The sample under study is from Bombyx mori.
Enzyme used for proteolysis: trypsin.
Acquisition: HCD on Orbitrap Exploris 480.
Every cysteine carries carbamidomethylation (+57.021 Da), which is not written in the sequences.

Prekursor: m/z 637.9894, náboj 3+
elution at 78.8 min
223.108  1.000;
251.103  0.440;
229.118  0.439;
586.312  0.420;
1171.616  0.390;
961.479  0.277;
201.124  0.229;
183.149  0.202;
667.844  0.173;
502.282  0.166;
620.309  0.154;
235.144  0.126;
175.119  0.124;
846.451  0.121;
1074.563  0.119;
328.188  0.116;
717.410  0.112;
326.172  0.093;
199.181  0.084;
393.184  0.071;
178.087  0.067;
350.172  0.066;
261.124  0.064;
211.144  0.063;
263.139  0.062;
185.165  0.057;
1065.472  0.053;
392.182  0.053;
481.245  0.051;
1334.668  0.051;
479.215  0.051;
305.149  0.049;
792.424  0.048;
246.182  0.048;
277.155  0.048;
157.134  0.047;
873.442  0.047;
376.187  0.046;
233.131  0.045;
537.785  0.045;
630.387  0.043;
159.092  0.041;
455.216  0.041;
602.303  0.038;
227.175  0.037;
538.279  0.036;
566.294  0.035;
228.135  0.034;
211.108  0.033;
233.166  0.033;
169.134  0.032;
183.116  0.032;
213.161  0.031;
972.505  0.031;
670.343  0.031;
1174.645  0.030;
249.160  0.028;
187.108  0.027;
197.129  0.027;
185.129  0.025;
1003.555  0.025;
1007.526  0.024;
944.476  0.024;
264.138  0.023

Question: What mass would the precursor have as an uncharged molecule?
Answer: Computed: 1910.946 Da. Method: (m/z − 1.00728) × 3.

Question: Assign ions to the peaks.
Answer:
175.119 y1 +R
502.282 y4 +PVM
717.410 y6 +SK
846.451 y7 +E
961.479 y8 +D
481.245 y8++
1074.563 y9 +I
537.785 y9++
1171.616 y10 +P
586.312 y10++
1334.668 y11 +Y
667.844 y11++
251.103 b2 +SY
350.172 b3 +V
479.215 b4 +E
223.108 a2
169.134 int PV-CO
183.149 int PI-CO
197.129 int PV
201.124 int VE-CO
211.108 int VE-H2O
211.144 int PI
229.118 int VE
233.131 int YP-CO
235.144 int YV-CO
261.124 int YP
263.139 int YV
326.172 int PID
328.188 int VEV
392.182 int YVE
455.216 int PIDE
670.343 int PIDESK

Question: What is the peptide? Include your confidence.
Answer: SYVEVYPIDESKPVMR
Certainty: firm, 99%

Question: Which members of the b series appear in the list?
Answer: b2, b3 and b4.